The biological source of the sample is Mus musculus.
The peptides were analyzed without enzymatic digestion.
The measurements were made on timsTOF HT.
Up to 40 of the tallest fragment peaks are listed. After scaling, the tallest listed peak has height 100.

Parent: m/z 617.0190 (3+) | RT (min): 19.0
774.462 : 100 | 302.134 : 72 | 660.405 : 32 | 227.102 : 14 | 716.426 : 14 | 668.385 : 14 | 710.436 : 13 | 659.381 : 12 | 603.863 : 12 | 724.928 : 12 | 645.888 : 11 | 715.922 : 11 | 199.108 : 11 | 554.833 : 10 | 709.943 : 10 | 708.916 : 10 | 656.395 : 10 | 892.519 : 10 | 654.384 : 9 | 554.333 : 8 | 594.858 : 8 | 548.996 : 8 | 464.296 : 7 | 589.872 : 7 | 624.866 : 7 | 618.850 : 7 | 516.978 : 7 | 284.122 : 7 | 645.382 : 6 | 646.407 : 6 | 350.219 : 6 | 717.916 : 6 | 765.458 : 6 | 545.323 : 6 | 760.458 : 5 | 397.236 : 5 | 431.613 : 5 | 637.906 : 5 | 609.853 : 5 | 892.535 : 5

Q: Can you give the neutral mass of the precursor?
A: Multiplying (m/z − 1.00728) by 3 gives a neutral mass of 1848.035 Da.

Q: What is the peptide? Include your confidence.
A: LVHKDTVVKSVIVEPEG 99%

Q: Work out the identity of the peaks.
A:
  199.108 internal-EP-CO
  227.102 internal-EP
  284.122 y(3)-H2O
  302.134 y(3)
  350.219 b(3)
  397.236 b(7)++
  545.323 b(10)-H2O++
  554.333 b(10)++
  554.833 b(10)++ 13C
  594.858 b(11)-H2O++
  603.863 b(11)++
  660.405 b(12)++
  709.943 b(13)++
  765.458 b(14)-H2O++
  774.462 b(14)++
  892.519 b(8)

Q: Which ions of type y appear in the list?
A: y3.

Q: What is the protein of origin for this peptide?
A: Pregnancy zone protein (Pzp, Q61838), residues 905 to 921.